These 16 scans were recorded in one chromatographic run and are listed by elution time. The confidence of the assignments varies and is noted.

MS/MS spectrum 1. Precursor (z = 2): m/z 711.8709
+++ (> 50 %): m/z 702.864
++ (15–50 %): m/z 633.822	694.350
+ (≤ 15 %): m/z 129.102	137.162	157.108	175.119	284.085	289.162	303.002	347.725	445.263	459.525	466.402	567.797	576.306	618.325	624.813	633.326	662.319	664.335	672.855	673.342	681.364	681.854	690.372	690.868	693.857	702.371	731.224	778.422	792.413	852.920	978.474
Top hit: RHQLQEAN(+0.98)RNR
Estimated confidence: confident, 98%
Could also be: n/a
Molecular formula: C56H95N25O19
Monoisotopic mass: 1421.7236 Da
Precursor error: +2.6 ppm
Explained intensity: 58%
Bond coverage: 5 of 10
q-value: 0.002
From protein: Clustered mitochondria protein homolog (Cluh, Q5SW19)
Order not shown by the fragments: H2-E6, A7-N8
Labelled peaks:
157.108  y1-H2O
175.119  y1
289.162  y2
445.263  y3
567.797  b9++
624.813  b10++
633.822  y10++
702.864  precursor-H2O++
792.413  b6
978.474  b8

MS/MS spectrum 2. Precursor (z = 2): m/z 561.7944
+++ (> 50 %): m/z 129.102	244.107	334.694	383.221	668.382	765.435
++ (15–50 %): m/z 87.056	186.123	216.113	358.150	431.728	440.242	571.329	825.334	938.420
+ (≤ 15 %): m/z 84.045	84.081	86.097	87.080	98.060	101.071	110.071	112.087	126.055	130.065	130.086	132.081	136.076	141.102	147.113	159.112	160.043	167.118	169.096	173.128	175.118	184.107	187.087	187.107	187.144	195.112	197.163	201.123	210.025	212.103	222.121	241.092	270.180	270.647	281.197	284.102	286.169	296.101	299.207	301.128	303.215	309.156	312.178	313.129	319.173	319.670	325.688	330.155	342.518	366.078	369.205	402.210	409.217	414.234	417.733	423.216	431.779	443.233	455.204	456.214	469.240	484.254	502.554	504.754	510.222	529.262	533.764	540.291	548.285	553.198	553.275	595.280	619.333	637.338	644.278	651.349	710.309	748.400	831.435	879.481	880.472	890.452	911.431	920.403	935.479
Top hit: GWNPPPGNRK
Estimated confidence: confident, 99%
Could also be: n/a
Molecular formula: C50H75N17O13
Monoisotopic mass: 1121.5730 Da
Precursor error: +1.1 ppm
Explained intensity: 65%
Bond coverage: 6 of 9
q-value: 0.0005
Order not shown by the fragments: G1-W2, P6-N8
Labelled peaks:
84.081  immonium K-NH3
87.056  immonium N
112.087  immonium R-NH3
129.102  y1-H2O
130.086  y1-NH3
147.113  y1
167.118  int. PP-CO
184.107  int. NP-CO
195.112  int. PP
212.103  int. NP
216.113  a2
244.107  b2
286.169  y5++
301.128  int. WN
303.215  y2
309.156  int. NPP
330.155  a3
334.694  y6++
358.150  b3
383.221  y7++
431.728  y8-NH3++
440.242  y8++
455.204  b4
553.275  precursor-NH3++
571.329  y5
619.333  int. PPPGNR
668.382  y6
765.435  y7
879.481  y8

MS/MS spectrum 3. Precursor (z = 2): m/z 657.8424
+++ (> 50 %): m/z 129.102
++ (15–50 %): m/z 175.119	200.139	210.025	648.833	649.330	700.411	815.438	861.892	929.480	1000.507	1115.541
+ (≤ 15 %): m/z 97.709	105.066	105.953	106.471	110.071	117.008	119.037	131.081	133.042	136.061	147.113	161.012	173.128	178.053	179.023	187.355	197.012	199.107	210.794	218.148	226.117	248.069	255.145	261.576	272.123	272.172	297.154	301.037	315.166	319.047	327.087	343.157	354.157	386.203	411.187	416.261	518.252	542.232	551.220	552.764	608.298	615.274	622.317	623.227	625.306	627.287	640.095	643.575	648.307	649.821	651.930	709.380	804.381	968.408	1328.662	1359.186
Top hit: AKDANN(+0.98)GNLQLR
Estimated confidence: confident, 99%
Could also be: n/a
Molecular formula: C53H91N19O20
Monoisotopic mass: 1313.6688 Da
Precursor error: +1.1 ppm
Explained intensity: 38%
Bond coverage: 8 of 11
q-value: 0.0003
From protein: Lupus La protein (SSB, P05455)
Order not shown by the fragments: G7-L9, Q10-L11
Labelled peaks:
175.119  y1
200.139  b2
297.154  b3-H2O
315.166  b3
386.203  b4
416.261  y3
615.274  b6
622.317  y11++
648.833  precursor-H2O++
649.330  precursor-NH3++
700.411  y6
815.438  y7
929.480  y8
1000.507  y9
1115.541  y10

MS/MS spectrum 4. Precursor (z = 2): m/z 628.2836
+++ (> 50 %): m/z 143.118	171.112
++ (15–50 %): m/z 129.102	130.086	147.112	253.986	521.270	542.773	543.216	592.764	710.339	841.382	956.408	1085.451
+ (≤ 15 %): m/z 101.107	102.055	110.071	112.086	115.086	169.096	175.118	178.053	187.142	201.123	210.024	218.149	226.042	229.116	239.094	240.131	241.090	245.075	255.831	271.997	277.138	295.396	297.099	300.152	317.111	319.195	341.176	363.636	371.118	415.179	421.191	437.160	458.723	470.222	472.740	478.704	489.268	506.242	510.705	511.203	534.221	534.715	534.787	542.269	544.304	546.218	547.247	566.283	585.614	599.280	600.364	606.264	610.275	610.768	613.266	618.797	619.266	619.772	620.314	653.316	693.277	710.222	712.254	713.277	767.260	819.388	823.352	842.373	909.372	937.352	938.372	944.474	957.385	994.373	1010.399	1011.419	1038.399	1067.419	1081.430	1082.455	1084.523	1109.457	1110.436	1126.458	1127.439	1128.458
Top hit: unassigned

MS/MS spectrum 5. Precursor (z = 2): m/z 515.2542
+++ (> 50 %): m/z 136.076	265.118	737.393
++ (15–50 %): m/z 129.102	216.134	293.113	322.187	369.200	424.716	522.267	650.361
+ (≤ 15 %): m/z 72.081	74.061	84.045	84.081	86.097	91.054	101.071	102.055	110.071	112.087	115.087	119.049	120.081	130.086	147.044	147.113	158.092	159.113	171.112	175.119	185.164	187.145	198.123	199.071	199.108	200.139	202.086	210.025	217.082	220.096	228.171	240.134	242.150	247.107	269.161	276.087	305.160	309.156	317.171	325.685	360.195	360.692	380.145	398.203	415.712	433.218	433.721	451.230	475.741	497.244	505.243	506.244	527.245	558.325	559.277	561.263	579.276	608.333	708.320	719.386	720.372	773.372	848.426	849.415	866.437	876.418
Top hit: YESKAEFR
Estimated confidence: confident, 99%
Could also be: n/a
Molecular formula: C46H68N12O15
Monoisotopic mass: 1028.4927 Da
Precursor error: +1.1 ppm
Explained intensity: 83%
Bond coverage: 7 of 7
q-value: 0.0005
Order not shown by the fragments: none
Labelled peaks:
84.045  immonium E-H2O
84.081  immonium K-NH3
102.055  immonium E
112.087  immonium R-NH3
120.081  immonium F
136.076  immonium Y
158.092  y1-NH3
175.119  y1
198.123  int. SK-H2O
199.071  int. ES-H2O
200.139  int. KA
216.134  int. SK
217.082  int. ES
265.118  a2
293.113  b2
305.160  y2-NH3
317.171  y5-NH3++
322.187  y2
325.685  y5++
360.195  y6-H2O++
369.200  y6++
380.145  b3
424.716  y7-H2O++
433.218  y3-H2O
433.721  y7++
451.230  y3
505.243  y4-NH3
506.244  precursor-H2O++
522.267  y4
561.263  b5-H2O
579.276  b5
650.361  y5
708.320  b6
719.386  y6-H2O
720.372  y6-NH3
737.393  y6
848.426  y7-H2O
849.415  y7-NH3
866.437  y7

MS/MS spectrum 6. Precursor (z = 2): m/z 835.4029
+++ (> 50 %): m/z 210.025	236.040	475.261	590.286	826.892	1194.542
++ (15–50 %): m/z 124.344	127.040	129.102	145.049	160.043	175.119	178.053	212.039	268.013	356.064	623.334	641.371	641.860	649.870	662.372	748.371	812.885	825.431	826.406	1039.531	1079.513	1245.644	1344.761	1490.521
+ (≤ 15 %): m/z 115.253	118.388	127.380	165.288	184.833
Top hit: TTNVRQTYDDGAATR with an M+1 precursor
Estimated confidence: tentative, 60%
Could also be: n/a
Labelled peaks:
175.119  y1
475.261  y5
590.286  y6
1079.513  b9
1194.542  b10

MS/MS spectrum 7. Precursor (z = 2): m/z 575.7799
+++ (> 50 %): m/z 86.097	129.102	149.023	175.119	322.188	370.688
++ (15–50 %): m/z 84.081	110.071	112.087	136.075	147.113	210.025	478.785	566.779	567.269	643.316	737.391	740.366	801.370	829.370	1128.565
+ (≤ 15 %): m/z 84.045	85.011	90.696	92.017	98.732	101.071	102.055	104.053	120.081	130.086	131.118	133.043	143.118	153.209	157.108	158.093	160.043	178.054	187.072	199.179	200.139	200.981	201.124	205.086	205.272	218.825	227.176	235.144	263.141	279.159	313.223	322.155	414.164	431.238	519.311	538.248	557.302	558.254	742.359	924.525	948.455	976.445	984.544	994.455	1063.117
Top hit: VYESKAEFR and a sodium ion in place of a proton (+21.982 Da), position not fixed by the fragments
Estimated confidence: fairly confident, 90%
Could also be: n/a
Labelled peaks:
84.045  immonium E-H2O
84.081  immonium K-NH3
102.055  immonium E
112.087  immonium R-NH3
120.081  immonium F
136.075  immonium Y
157.108  y1-H2O
158.093  y1-NH3
175.119  y1
235.144  a2
263.141  b2
322.188  y2
414.164  b3
566.779  precursor-H2O++
567.269  precursor-NH3++
737.391  y6
829.370  b7
976.445  b8

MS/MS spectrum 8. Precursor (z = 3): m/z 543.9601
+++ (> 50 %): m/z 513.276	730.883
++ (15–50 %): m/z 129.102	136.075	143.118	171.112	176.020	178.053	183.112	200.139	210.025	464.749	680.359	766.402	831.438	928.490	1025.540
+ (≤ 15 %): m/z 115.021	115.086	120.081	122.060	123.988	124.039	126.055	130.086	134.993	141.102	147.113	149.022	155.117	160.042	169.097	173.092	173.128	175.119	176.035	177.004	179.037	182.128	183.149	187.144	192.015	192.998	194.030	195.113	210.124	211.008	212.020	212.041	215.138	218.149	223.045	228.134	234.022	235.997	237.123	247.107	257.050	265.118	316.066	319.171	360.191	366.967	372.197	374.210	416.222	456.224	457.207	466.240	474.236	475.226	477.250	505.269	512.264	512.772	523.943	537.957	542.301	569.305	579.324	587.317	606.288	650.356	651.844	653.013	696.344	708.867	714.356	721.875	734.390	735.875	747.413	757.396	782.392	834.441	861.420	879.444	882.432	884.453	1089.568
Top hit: QVYTIPPPKEQMAK
Estimated confidence: confident, 99%
Could also be: n/a
Molecular formula: C74H120N18O21S
Monoisotopic mass: 1628.8596 Da
Precursor error: -0.7 ppm
Explained intensity: 28%
Bond coverage: 9 of 13
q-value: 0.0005
Order not shown by the fragments: Q1-V2, Y3-I5, Q11-M12
Labelled peaks:
129.102  y1-H2O
130.086  y1-NH3
136.075  immonium Y
147.113  y1
200.139  a2
210.124  b2-H2O
218.149  y2
228.134  b2
416.222  y7++
464.749  y8++
474.236  b4-H2O
477.250  y4
513.276  y9++
537.957  precursor-H2O+++
587.317  b5-H2O
606.288  y5
734.390  y6
831.438  y7
928.490  y8
1025.540  y9

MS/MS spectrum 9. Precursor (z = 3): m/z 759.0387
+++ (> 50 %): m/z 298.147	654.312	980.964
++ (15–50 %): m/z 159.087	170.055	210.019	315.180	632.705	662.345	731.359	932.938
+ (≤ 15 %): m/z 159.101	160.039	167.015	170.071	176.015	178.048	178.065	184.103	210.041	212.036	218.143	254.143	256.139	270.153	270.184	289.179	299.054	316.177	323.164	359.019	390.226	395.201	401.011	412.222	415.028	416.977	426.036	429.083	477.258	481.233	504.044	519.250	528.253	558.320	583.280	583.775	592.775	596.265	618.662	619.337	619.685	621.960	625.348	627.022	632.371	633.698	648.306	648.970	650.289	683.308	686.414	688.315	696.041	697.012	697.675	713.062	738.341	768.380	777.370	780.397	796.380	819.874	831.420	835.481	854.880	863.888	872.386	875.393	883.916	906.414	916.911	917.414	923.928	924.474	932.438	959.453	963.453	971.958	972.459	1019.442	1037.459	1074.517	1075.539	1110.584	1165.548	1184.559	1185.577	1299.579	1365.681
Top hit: WKPPQGTDSIKMEN(+0.98)GQSTAAK
Estimated confidence: confident, 99%
Could also be: n/a
Molecular formula: C97H155N27O34S
Monoisotopic mass: 2274.0950 Da
Precursor error: -0.3 ppm
Explained intensity: 46%
Bond coverage: 12 of 20
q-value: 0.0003
From protein: Poly(U)-binding-splicing factor PUF60 (PUF60, Q9UHX1)
Order not shown by the fragments: G6-D8, S9-I10, G15-Q16, S17-K21
Labelled peaks:
315.180  b2
323.164  y7-NH3++
395.201  b3-NH3
477.258  y5
583.280  y11++
596.265  int. PPQGTD
619.337  b5-H2O
621.960  y18+++
654.312  y19+++
662.345  y7
697.012  y20+++
777.370  y8
819.874  y16++
875.393  y17-NH3++
883.916  y17++
906.414  y9
923.928  y18-NH3++
932.438  y18++
932.938  y18++ 13C
971.958  y19-H2O++
972.459  y19-NH3++
980.964  y19++
1019.442  y10-H2O
1037.459  y10
1165.548  y11
1365.681  y13

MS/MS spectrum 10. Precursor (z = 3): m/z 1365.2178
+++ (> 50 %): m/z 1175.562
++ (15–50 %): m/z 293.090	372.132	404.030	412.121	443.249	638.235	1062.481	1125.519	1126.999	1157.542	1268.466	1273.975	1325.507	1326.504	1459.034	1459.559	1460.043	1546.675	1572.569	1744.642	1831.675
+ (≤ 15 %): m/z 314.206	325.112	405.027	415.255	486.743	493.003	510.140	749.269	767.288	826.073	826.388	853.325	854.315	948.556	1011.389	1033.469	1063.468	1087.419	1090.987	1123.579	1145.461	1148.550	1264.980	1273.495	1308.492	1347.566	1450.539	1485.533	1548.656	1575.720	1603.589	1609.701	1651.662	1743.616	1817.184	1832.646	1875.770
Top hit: SLLESEDC(+57.02)KLPC(+57.02)NPC(+57.02)ATTNASGNSC(+57.02)GPC(+57.02)GTSQKGC(+57.02)C(+57.02)N with an M+2 precursor
Estimated confidence: leaning, 75%
Could also be: SLLESEDC(+57.02)KLPC(+57.02)NPC(+57.02)ATTN(+0.98)ASGNSC(+57.02)GPC(+57.02)GTSQKGC(+57.02)C(+57.02)N with an M+1 precursor - doubtful, 10%
From protein: Keratin, type I cuticular Ha4 (KRT34, O76011)
Labelled peaks under the best match:
293.090  y2
314.206  b3
372.132  int. PC(+57.02)N
415.255  a4
443.249  b4
510.140  y4
638.235  y5
749.269  y6-NH3
853.325  y7
1011.389  y9
1062.481  b9
1157.542  b10-H2O
1175.562  b10
1264.980  y24-NH3++
1268.466  y11
1273.495  y24++
1308.492  y12-NH3
1325.507  y12
1326.504  y12 13C
1450.539  y27-NH3++
1459.034  y27++
1485.533  y13
1546.675  b13
1572.569  y14
1743.616  y16

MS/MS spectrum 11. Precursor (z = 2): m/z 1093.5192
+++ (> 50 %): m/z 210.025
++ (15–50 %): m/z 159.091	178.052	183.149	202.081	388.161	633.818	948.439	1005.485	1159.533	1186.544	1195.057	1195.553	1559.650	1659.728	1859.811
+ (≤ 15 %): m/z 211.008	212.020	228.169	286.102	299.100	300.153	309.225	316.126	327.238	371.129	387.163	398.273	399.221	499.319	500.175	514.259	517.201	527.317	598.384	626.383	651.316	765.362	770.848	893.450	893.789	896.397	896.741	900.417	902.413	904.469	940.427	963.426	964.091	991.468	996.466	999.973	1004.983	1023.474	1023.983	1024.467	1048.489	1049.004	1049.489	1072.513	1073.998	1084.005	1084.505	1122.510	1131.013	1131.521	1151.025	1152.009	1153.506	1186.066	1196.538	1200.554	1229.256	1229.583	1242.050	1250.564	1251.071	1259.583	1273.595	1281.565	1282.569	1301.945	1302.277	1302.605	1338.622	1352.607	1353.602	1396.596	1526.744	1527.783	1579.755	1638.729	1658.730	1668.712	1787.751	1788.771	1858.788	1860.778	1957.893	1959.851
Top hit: KVVAEVYDQERFDNSDLSA with an M+1 precursor
Estimated confidence: fairly confident, 90%
Could also be: n/a
Molecular formula: C94H145N25O35
Monoisotopic mass: 2184.0335 Da
Explained intensity: 25%
Bond coverage: 13 of 18
Order not shown by the fragments: K1-V2, R11-D13, N14-D16
Labelled peaks:
228.169  b2
300.153  int. VAE
309.225  b3-H2O
327.238  b3
398.273  b4
399.221  int. VVAE
499.319  a5
527.317  b5
626.383  b6
904.469  b8
948.439  b16++
996.466  b17-NH3++
1004.983  b17++
1005.485  b17++ 13C
1024.467  y9
1048.489  b18++
1084.005  precursor-H2O++
1084.505  precursor-NH3++
1153.506  y10
1281.565  y11
1282.569  y11 13C
1396.596  y12
1559.650  y13
1579.755  b13
1658.730  y14
1659.728  y14 13C
1787.751  y15
1858.788  y16
1957.893  y17

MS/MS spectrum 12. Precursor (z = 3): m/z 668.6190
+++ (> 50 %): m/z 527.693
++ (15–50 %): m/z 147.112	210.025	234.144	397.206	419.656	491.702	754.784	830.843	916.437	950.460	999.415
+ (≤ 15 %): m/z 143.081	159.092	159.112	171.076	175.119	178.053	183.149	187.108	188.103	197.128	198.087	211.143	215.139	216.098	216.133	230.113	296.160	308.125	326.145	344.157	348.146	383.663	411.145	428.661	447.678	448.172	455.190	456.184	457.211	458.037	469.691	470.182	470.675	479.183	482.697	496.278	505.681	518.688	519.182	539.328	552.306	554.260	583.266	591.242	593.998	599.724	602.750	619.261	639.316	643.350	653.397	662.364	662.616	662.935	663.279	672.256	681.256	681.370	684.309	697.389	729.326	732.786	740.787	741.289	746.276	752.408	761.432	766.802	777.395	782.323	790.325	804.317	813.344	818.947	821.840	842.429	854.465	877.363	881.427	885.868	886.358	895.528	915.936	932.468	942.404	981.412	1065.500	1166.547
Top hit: NTQPIMDTDGSYFVYSK with a potassium ion in place of a proton (+37.956 Da); the site is not settled
Estimated confidence: fairly confident, 90%
Could also be: n/a
Labelled peaks:
147.112  y1
188.103  a2
198.087  b2-H2O
216.098  b2
216.133  y2-H2O
234.144  y2
308.125  int. GSY
326.145  b3-H2O
344.157  b3
397.206  y3
455.190  int. GSYF
496.278  y4
643.350  y5
662.616  precursor-H2O+++
662.935  precursor-NH3+++
782.323  y13++
821.840  y14-H2O++
830.843  y14++
885.868  y15-H2O++
886.358  y15-NH3++
950.460  y8
1065.500  y9
1166.547  y10

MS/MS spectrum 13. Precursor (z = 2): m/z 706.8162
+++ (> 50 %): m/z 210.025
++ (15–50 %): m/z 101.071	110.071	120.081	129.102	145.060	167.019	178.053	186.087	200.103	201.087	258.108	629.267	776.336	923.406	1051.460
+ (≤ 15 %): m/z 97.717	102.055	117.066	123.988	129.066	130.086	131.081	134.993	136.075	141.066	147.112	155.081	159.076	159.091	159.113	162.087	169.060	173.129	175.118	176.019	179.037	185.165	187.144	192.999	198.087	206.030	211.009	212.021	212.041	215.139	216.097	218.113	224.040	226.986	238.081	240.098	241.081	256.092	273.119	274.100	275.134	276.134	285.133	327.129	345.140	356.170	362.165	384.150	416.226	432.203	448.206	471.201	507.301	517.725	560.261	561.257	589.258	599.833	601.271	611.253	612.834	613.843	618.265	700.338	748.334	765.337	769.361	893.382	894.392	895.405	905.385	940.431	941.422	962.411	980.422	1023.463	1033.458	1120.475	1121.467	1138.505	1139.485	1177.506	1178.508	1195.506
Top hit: ASDAFHFFQSGQA
Estimated confidence: confident, 99%
Could also be: n/a
Molecular formula: C64H85N17O20
Monoisotopic mass: 1411.6157 Da
Precursor error: +1.5 ppm
Explained intensity: 49%
Bond coverage: 9 of 12
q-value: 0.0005
Order not shown by the fragments: A1-S2, F5-H6, Q12-A13
Labelled peaks:
101.071  immonium Q
110.071  immonium H
120.081  immonium F
131.081  a2
141.066  b2-H2O
159.076  b2
200.103  y2-H2O
201.087  y2-NH3
218.113  y2
256.092  b3-H2O
258.108  y3-NH3
273.119  int. QSG
274.100  b3
275.134  y3
327.129  b4-H2O
345.140  b4
356.170  int. AFH
362.165  y4
432.203  int. FHF
471.201  int. DAFH
517.725  b9-NH3++
560.261  int. HFFQ
561.257  y10-H2O++
589.258  b11-H2O++
601.271  a6
611.253  b6-H2O
629.267  b6
748.334  a7
776.336  b7
895.405  a8
905.385  b8-H2O
923.406  b8
1023.463  a9
1033.458  b9-H2O
1051.460  b9
1120.475  b10-H2O
1121.467  b10-NH3
1177.506  b11-H2O
1178.508  b11-H2O 13C
1195.506  b11

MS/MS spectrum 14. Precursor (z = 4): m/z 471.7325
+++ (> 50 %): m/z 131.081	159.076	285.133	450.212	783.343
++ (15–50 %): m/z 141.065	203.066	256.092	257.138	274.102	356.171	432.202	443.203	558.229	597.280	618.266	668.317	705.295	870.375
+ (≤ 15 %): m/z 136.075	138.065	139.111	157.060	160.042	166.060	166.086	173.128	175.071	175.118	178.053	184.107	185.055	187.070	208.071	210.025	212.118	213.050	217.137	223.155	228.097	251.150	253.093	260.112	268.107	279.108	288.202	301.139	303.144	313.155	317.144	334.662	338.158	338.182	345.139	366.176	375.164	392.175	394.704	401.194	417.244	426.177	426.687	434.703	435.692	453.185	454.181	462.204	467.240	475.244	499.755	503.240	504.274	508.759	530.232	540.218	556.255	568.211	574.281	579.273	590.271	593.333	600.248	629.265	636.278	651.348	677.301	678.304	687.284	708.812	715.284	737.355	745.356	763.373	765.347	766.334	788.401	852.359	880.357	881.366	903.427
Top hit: SLHLDGNMLDHFSELR
Estimated confidence: fairly confident, 90%
Could also be: n/a
Molecular formula: C81H126N24O26S
Monoisotopic mass: 1882.8996 Da
Precursor error: +0.7 ppm
Explained intensity: 8%
Bond coverage: 10 of 15
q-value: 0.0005
From protein: Clustered mitochondria protein homolog (Cluh, Q5SW19)
Order not shown by the fragments: S1-H3, L4-N7
Labelled peaks:
173.128  a2
175.118  y1
288.202  y2
338.182  b3
394.704  y6++
417.244  y3
434.703  b8++
499.755  y8-H2O++
504.274  y4
508.759  y8++
574.281  y9++
651.348  y5
708.812  y12-NH3++
737.355  b7
765.347  y13-NH3++
788.401  y6
903.427  y7

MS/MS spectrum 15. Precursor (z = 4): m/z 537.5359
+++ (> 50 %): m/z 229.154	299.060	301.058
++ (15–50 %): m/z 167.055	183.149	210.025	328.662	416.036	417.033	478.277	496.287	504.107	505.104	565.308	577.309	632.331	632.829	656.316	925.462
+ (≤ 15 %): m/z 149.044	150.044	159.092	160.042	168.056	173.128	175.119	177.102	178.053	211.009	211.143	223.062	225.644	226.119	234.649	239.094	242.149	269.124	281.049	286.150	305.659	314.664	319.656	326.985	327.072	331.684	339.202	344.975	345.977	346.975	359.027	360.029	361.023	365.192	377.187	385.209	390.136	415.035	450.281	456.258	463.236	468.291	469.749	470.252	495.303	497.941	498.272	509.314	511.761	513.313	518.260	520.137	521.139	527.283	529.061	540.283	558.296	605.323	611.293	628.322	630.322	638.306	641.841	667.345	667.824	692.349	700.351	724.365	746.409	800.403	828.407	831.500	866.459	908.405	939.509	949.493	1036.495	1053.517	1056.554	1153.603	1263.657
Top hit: ERPLC(+57.02)PLQPQNRDWKPL
Estimated confidence: confident, 99%
Could also be: n/a
Molecular formula: C95H151N29O26S
Monoisotopic mass: 2146.1106 Da
Precursor error: +1.8 ppm
Explained intensity: 37%
Bond coverage: 9 of 16
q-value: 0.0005
Order not shown by the fragments: E1-R2, P3-L4, Q10-N11, R12-K15, P16-L17
Labelled peaks:
159.092  immonium W
211.143  y2-H2O
229.154  y2
269.124  b2-NH3
286.150  b2
319.656  b5-H2O++
328.662  b5++
339.202  int. PLQ
365.192  b3-H2O
377.187  b6++
385.209  y9+++
468.291  a4
478.277  b4-H2O
496.287  b4
497.941  y12+++
498.272  y12+++ 13C
577.309  y9++
628.322  a5
632.331  y10-H2O++
632.829  y10-NH3++
638.306  b5-H2O
656.316  b5
667.345  b11++
746.409  y12++
866.459  b7
1056.554  y8
1153.603  y9
1263.657  y10-H2O

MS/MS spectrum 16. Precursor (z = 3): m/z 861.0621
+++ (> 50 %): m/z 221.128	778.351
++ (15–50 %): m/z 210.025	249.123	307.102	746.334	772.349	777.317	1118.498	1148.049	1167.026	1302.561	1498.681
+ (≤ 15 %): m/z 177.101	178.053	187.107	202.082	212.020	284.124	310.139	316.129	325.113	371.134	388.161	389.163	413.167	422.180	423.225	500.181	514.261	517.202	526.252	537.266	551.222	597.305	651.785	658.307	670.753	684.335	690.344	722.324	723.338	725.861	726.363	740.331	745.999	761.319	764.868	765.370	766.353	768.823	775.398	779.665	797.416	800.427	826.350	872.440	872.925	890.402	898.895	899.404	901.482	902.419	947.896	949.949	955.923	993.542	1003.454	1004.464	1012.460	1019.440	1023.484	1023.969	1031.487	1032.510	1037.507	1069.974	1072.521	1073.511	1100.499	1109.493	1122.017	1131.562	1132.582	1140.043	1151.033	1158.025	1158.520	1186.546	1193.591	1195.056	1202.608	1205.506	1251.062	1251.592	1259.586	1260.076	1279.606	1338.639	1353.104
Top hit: no peptide assigned

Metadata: Species listed for the study: Homo sapiens and Mus musculus. Enzyme used for proteolysis: trypsin. Which instrument? Q Exactive.